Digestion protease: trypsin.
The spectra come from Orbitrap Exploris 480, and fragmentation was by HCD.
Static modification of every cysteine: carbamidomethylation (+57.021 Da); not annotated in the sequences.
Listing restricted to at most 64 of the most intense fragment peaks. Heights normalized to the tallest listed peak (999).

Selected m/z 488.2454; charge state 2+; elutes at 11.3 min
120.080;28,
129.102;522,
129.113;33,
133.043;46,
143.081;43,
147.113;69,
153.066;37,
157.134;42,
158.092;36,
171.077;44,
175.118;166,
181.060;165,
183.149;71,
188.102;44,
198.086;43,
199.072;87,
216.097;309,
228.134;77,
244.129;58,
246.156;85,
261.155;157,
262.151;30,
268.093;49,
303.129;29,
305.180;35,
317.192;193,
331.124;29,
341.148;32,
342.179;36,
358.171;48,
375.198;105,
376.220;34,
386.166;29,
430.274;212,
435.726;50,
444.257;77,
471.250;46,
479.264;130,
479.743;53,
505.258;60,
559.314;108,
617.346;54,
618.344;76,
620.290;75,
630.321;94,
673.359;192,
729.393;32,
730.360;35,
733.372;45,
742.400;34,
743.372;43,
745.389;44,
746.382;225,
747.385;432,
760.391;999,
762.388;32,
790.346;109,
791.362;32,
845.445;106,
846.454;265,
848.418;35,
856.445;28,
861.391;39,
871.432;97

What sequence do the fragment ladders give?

Precursor m/z 488.2454 at 2+ works out to 974.476 Da neutral mass.

y ions: C-terminus first, starting mass water plus a proton (19.018):
y1 175.118: +156.100 = R
y2 246.156: +71.038 = A
y3 317.192: +71.036 = A
y4 430.274: +113.082 = L/I
y5 559.314: +129.040 = E
y6 673.359: +114.045 = N
y7 760.391: +87.032 = S
Step from the last y ion to MH+: 215.09 = a gap that may be N + T, or Q + S (this step gives no order)

b ions read from the N-terminal end; the starting point is a proton (1.007):
b2 216.097: +215.090 = a gap that may be N + T, or Q + S (this step gives no order)
b3 303.129: +87.032 = S

Partial sequence: [215.090]SNELAAR. L is written for L/I.

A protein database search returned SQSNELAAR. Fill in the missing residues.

Gap 215.090 -> SQ (215.091)
Total: 974.478 Da calculated, 974.476 Da from the precursor.

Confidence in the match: very strong, 99%
Fragment annotation:
- y1+, 175.12
- y2+, 246.16
- y3+, 317.19
- y4+, 430.27
- y5+, 559.31
- y6+, 673.36
- y7+, 760.39
- b2+, 216.10
- b3+, 303.13
- y1-NH3+, 158.09
- y8-H2O++, 435.73
- b2-H2O+, 198.09
- b2-NH3+, 199.07
- a2+, 188.10
- AA internal, 143.08
- SNE internal, 331.12
- R immonium, 129.11